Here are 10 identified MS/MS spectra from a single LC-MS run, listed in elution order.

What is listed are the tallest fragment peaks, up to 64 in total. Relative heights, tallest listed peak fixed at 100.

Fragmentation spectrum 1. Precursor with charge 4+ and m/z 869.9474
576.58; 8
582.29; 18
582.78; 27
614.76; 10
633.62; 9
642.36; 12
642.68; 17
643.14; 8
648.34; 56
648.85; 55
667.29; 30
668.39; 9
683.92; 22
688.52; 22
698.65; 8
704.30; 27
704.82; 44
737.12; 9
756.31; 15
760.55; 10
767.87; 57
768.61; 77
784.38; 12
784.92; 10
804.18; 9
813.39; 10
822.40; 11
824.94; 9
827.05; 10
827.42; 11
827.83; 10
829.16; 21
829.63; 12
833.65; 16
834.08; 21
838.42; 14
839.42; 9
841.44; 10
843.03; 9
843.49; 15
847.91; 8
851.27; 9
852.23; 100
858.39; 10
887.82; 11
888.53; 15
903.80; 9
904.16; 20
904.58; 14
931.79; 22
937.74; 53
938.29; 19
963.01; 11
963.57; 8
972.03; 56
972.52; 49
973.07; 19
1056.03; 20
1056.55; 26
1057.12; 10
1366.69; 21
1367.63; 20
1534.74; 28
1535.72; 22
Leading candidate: (+304.21)-K(+304.21)GGHSAAGTPTGNPTPAPAAETETPSHAQGA
Assignment confidence: 90%
Other possibilities: none close
Monoisotopic mass: 3475.7577 Da
Precursor mass error: +0.8 ppm
Assigned peaks: [(667.29, "y_7"), (1366.69, "y_14"), (683.92, "y_14^2"), (1534.74, "y_16"), (767.87, "y_16^2"), (688.52, "b_9^2"), (972.03, "b_15^2"), (648.34, "b_15^3"), (1056.03, "b_17^2"), (704.82, "b_17^3"), (937.74, "b_24^3"), (963.01, "b_15-H2O^2"), (737.12, "b_10^2 or b_18^3"), (668.39, "y_7+i"), (1367.63, "y_14+i"), (1535.72, "y_16+i")]

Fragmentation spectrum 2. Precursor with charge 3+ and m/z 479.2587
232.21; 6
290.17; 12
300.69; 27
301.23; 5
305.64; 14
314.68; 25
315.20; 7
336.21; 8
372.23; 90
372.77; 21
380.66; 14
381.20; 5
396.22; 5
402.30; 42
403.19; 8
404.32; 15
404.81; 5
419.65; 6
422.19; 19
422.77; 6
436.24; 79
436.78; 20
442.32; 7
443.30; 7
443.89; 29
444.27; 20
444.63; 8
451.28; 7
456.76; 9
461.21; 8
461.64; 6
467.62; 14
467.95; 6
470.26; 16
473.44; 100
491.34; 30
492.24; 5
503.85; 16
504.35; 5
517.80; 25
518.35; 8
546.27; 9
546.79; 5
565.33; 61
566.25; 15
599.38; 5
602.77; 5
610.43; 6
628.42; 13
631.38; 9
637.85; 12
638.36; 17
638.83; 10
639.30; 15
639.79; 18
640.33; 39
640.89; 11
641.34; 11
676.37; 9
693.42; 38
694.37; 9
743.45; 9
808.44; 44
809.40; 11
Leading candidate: (+304.21)-VSHDQYGLGR
Assignment confidence: 99%
Other possibilities: none close
Monoisotopic mass: 1434.7540 Da
Precursor mass error: +0.2 ppm
Assigned peaks: [(232.21, "y_2"), (402.30, "y_4"), (565.33, "y_5"), (693.42, "y_6"), (808.44, "y_7"), (404.81, "y_7^2"), (404.32, "b_1"), (491.34, "b_2"), (628.42, "b_3"), (314.68, "b_3^2"), (743.45, "b_4"), (372.23, "b_4^2"), (436.24, "b_5^2"), (517.80, "b_6^2"), (546.27, "b_7^2"), (602.77, "b_8^2"), (631.38, "b_9^2"), (676.37, "y_6-NH3"), (610.43, "b_3-H2O"), (403.19, "y_4+i"), (492.24, "b_2+i"), (566.25, "y_5+i"), (694.37, "y_6+i"), (809.40, "y_7+i")]

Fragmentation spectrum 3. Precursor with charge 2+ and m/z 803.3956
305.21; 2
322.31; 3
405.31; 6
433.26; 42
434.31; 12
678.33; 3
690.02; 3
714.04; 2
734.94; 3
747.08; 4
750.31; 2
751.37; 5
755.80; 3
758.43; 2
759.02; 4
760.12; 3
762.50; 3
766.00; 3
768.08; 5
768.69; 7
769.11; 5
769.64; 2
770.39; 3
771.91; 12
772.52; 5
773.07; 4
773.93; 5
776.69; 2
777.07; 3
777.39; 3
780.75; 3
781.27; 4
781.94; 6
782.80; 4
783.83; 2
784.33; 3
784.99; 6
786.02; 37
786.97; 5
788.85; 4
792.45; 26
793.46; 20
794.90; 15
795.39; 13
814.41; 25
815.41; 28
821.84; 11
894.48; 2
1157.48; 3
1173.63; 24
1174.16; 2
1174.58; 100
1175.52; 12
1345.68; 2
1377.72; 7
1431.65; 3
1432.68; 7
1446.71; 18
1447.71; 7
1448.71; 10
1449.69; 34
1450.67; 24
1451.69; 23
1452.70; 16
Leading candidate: (+304.21)-QPFDTSSNYSR
Assignment confidence: 90%
Other possibilities: none close
Monoisotopic mass: 1604.7755 Da
Precursor mass error: +0.7 ppm
Assigned peaks: [(814.41, "y_7"), (1173.63, "y_10"), (433.26, "b_1"), (792.45, "b_4"), (1431.65, "b_10"), (405.31, "a_1"), (434.31, "b_1+i")]

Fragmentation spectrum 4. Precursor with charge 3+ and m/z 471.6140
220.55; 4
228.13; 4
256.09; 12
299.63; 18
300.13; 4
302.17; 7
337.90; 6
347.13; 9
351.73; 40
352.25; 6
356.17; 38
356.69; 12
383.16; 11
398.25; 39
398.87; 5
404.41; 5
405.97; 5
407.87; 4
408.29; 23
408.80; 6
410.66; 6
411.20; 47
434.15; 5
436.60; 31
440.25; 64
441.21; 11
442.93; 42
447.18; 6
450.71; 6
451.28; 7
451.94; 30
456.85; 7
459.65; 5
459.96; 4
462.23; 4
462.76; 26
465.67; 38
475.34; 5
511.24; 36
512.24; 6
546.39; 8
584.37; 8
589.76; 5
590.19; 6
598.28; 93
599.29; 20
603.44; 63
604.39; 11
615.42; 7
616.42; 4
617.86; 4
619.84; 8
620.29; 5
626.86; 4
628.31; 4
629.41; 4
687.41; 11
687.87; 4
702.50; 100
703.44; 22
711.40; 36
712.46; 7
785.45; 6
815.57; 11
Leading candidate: (+304.21)-VAAGVLSAGHAR
Assignment confidence: 99%
Other possibilities: none close
Monoisotopic mass: 1411.8220 Da
Precursor mass error: -1.3 ppm
Assigned peaks: [(383.16, "y_3"), (440.25, "y_4"), (511.24, "y_5"), (256.09, "y_5^2"), (598.28, "y_6"), (299.63, "y_6^2"), (711.40, "y_7"), (356.17, "y_7^2"), (404.41, "b_1"), (475.34, "b_2"), (546.39, "b_3"), (603.44, "b_4"), (702.50, "b_5"), (815.57, "b_6"), (408.29, "b_6^2"), (451.94, "b_7^2"), (584.37, "b_10^2"), (619.84, "b_11^2"), (228.13, "y_2-H2O"), (442.93, "b_7-H2O^2"), (465.67, "parent-H2O^3"), (441.21, "y_4+i"), (512.24, "y_5+i"), (599.29, "y_6+i"), (604.39, "b_4+i"), (703.44, "b_5+i"), (712.46, "y_7+i")]

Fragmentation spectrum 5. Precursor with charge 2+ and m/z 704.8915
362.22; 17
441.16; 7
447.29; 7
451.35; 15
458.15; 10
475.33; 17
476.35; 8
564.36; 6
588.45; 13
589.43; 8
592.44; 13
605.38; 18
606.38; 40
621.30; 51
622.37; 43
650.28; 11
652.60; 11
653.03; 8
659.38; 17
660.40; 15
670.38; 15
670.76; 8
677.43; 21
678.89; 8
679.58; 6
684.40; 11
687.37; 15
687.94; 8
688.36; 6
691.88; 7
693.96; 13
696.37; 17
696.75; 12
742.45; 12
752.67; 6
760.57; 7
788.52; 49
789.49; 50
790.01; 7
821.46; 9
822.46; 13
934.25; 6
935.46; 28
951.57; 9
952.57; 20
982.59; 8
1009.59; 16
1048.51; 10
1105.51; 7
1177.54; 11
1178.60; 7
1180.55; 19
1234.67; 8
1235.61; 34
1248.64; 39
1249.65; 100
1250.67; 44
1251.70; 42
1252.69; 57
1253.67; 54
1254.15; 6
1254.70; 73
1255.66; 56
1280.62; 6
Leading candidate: (+304.21)-GILAEYGPER
Assignment confidence: 90%
Other possibilities: none close
Monoisotopic mass: 1407.7683 Da
Precursor mass error: +0.1 ppm
Assigned peaks: [(458.15, "y_4"), (621.30, "y_5"), (821.46, "y_7"), (362.22, "b_1"), (475.33, "b_2"), (588.45, "b_3"), (659.38, "b_4"), (788.52, "b_5"), (951.57, "b_6"), (1105.51, "b_8"), (1234.67, "b_9"), (441.16, "y_4-NH3"), (447.29, "a_2"), (760.57, "a_5")]

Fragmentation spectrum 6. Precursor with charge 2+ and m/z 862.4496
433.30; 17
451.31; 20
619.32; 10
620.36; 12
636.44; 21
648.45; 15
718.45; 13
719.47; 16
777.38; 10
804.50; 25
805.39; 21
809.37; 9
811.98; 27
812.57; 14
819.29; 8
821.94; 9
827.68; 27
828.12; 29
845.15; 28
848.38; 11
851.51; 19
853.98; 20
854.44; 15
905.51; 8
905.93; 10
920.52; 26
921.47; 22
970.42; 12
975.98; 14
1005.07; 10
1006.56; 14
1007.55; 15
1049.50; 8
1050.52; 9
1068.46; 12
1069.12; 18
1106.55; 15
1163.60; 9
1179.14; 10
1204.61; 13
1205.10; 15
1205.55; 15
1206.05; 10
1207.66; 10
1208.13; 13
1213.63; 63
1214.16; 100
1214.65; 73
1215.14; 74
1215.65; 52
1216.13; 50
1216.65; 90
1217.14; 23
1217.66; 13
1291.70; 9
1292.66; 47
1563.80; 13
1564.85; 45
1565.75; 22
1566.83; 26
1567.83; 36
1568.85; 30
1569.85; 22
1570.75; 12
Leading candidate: (+304.21)-QWVSDELTQSAR
Assignment confidence: 90%
Other possibilities: none close
Monoisotopic mass: 1722.8862 Da
Precursor mass error: -0.9 ppm
Assigned peaks: [(804.50, "y_7"), (1006.56, "y_9"), (1291.70, "y_11"), (433.30, "b_1"), (619.32, "b_2"), (718.45, "b_3"), (920.52, "b_5"), (1049.50, "b_6"), (777.38, "a_4")]

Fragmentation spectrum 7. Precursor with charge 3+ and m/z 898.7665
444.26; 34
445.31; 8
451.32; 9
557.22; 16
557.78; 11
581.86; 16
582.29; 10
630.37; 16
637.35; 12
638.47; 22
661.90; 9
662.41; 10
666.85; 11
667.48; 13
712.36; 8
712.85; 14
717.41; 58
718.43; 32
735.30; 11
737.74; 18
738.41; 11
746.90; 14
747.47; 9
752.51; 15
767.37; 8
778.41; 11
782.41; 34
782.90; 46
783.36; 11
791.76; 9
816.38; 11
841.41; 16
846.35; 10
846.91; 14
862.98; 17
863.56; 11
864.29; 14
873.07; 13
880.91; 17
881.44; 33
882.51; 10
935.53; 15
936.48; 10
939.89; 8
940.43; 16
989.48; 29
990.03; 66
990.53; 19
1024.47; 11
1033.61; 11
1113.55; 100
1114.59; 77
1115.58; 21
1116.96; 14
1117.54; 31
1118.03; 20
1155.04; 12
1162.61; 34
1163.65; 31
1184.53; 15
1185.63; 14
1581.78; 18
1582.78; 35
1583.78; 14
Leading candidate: (+304.21)-DWESLGGIC(+57.02)TSAPEAVSWGPDR
Assignment confidence: 90%
Other possibilities: none close
Monoisotopic mass: 2693.2716 Da
Precursor mass error: +2.2 ppm
Assigned peaks: [(444.26, "y_4"), (630.37, "y_5"), (717.41, "y_6"), (816.38, "y_7"), (1113.55, "y_10"), (1184.53, "y_11"), (735.30, "b_3"), (935.53, "b_5"), (1162.61, "b_8"), (1581.78, "b_12"), (940.43, "b_15^2"), (989.48, "b_16^2"), (1155.04, "b_19^2"), (746.90, "b_11-H2O^2"), (782.41, "b_12-H2O^2"), (445.31, "y_4+i"), (718.43, "y_6+i"), (936.48, "b_5+i"), (1114.59, "y_10+i"), (1163.65, "b_8+i"), (1185.63, "y_11+i")]

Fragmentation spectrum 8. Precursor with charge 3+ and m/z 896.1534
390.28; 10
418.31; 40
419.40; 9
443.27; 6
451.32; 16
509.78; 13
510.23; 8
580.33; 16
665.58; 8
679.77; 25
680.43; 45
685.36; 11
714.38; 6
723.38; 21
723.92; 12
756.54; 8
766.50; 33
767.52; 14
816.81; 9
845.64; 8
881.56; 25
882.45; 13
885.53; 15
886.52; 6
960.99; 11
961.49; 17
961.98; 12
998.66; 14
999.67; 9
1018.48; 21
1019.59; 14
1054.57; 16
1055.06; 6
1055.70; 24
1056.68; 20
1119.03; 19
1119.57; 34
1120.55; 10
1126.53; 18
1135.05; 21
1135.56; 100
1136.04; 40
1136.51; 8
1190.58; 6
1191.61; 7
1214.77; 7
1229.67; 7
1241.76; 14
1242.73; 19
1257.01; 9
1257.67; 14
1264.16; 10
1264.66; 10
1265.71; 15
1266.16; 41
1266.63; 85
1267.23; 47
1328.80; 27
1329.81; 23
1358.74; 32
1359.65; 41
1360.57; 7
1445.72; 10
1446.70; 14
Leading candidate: (+304.21)-LPGIAELGWSPAATHDWEK(+304.21)
Assignment confidence: 99%
Other possibilities: none close
Monoisotopic mass: 2685.4412 Da
Precursor mass error: -1.0 ppm
Assigned peaks: [(451.32, "y_1"), (580.33, "y_2"), (766.50, "y_3"), (881.56, "y_4"), (1018.48, "y_5"), (509.78, "y_5^2"), (1119.57, "y_6"), (1190.58, "y_7"), (1358.74, "y_9"), (679.77, "y_9^2"), (1445.72, "y_10"), (723.38, "y_10^2"), (816.81, "y_11^2"), (1135.56, "y_18^2"), (418.31, "b_1"), (685.36, "b_4"), (756.54, "b_5"), (885.53, "b_6"), (443.27, "b_6^2"), (998.66, "b_7"), (1055.70, "b_8"), (1241.76, "b_9"), (1328.80, "b_10"), (961.49, "b_16^2"), (1119.03, "b_18^2"), (714.38, "y_10-H2O^2"), (390.28, "a_1"), (419.40, "b_1+i"), (767.52, "y_3+i"), (882.45, "y_4+i"), (886.52, "b_6+i"), (999.67, "b_7+i"), (1019.59, "y_5+i"), (1056.68, "b_8+i"), (1120.55, "y_6+i"), (1329.81, "b_10+i")]

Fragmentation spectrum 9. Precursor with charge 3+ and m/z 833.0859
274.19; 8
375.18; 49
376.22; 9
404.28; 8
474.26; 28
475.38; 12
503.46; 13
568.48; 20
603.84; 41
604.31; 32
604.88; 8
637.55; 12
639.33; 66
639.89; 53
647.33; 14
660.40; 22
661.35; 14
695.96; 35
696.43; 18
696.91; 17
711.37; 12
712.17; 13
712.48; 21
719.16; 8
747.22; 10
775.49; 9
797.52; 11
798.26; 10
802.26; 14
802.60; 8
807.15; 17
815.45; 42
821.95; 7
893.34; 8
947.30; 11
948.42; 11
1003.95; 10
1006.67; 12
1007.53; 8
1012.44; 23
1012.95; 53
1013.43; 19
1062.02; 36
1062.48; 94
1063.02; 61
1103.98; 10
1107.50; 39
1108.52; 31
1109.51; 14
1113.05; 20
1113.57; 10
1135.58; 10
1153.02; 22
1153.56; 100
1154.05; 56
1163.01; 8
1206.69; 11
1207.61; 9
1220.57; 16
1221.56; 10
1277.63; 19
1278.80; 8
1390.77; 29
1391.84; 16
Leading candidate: (+304.21)-VVGDSMIEAAIC(+57.02)DGDWVTVR
Assignment confidence: 99%
Other possibilities: none close
Monoisotopic mass: 2496.2313 Da
Precursor mass error: +1.8 ppm
Assigned peaks: [(274.19, "y_2"), (375.18, "y_3"), (474.26, "y_4"), (660.40, "y_5"), (775.49, "y_6"), (947.30, "y_8"), (1107.50, "y_9"), (1220.57, "y_10"), (404.28, "b_1"), (503.46, "b_2"), (893.34, "b_6"), (1006.67, "b_7"), (1135.58, "b_8"), (568.48, "b_8^2"), (1206.69, "b_9"), (603.84, "b_9^2"), (1277.63, "b_10"), (639.33, "b_10^2"), (1390.77, "b_11"), (695.96, "b_11^2"), (1012.95, "b_16^2"), (1062.48, "b_17^2"), (1153.02, "b_19-H2O^2"), (376.22, "y_3+i"), (1007.53, "b_7+i"), (1108.52, "y_9+i"), (1207.61, "b_9+i"), (1221.56, "y_10+i"), (1278.80, "b_10+i"), (1391.84, "b_11+i")]

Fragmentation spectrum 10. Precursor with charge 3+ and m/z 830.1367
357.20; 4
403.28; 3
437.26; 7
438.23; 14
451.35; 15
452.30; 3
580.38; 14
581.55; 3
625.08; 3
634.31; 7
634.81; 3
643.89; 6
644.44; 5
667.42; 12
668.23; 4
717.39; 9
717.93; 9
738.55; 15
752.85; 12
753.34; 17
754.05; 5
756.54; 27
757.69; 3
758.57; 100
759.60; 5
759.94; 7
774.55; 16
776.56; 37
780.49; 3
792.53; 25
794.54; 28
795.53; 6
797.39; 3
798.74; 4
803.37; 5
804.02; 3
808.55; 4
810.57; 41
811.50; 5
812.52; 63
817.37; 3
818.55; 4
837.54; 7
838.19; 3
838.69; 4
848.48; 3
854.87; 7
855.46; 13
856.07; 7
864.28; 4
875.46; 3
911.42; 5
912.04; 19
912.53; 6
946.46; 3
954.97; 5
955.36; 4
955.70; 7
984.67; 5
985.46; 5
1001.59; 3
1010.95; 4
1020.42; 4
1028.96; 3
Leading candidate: (+304.21)-AAELLAQGEVFAFGLSEK(+304.21)
Assignment confidence: 90%
Other possibilities: none close
Monoisotopic mass: 2487.3870 Da
Precursor mass error: +0.5 ppm
Assigned peaks: [(451.35, "y_1"), (580.38, "y_2"), (667.42, "y_3"), (780.49, "y_4"), (837.54, "y_5"), (808.55, "y_12^2"), (1001.59, "b_7"), (717.39, "b_11^2"), (753.34, "b_12^2"), (774.55, "a_5"), (855.46, "b_6-H2O or b_14^2"), (452.30, "y_1+i"), (581.55, "y_2+i"), (668.23, "y_3+i")]

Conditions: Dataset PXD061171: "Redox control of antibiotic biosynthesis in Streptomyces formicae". Taxon: Streptomyces formicae. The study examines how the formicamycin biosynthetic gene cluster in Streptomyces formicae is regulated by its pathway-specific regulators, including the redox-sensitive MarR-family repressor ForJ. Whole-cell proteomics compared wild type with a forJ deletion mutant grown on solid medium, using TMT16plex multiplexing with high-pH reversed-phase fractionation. Conditions of this sample: material: whole-cell biomass; medium: SFM agar; time: 5 days growth. Protein cleavage by trypsin. Recorded with CID fragmentation (instrument: Orbitrap Eclipse). Low-resolution MS/MS; allow 0.5 m/z on fragment masses.